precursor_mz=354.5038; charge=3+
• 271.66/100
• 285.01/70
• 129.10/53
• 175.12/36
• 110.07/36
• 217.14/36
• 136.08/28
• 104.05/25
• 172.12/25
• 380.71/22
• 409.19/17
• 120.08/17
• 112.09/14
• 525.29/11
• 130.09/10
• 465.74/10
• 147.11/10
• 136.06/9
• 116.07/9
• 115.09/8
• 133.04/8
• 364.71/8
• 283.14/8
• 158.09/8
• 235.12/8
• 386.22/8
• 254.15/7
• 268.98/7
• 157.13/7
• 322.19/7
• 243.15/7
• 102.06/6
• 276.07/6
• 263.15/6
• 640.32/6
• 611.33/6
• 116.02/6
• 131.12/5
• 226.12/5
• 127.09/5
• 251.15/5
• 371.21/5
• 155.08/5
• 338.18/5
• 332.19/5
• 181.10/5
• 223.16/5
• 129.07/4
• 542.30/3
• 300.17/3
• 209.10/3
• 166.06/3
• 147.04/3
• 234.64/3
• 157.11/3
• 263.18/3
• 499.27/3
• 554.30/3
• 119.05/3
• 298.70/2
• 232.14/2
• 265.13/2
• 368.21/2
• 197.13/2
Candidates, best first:
- MLC(cam)DGPGRR | very strong
Calculated monoisotopic mass: 1060.4906 Da; Error: -1.0 ppm; Cleavages seen: 5 of 8; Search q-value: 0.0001; Protein's organism: Neurospora crassa; Observed mass: 1060.490 Da; Residues whose order the peaks leave open: C3-D4, P6-R8
Peak assignments: 104.05 imm. M, 112.09 imm. R-NH3, 133.04 imm. C(cam), 157.11 y1-H2O+, 158.09 y1-NH3+, 175.12 y1+, 217.14 a2+, 234.64 y4-NH3++, 243.15 y4++, 263.15 y5-NH3++, 271.66 y5++, 368.21 int. GPGR, 371.21 y3-NH3+, 409.19 y7++, 465.74 y8++, 525.29 y5-NH3+, 640.32 y6-NH3+

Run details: Taxonomy: Neurospora crassa. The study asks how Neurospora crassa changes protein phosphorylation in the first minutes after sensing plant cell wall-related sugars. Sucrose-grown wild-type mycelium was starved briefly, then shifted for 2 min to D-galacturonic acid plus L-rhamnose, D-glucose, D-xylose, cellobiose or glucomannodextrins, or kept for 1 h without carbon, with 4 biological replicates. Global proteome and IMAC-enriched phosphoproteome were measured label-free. The sample: strain: FGSC 2489; genotype: wild type; medium: Vogel's salts, pre-grown on 2% sucrose; treatment: cellobiose; dose: 0.5%; time: 2 minute. Digestion enzyme: trypsin. Measurements were performed with Q Exactive as the instrument.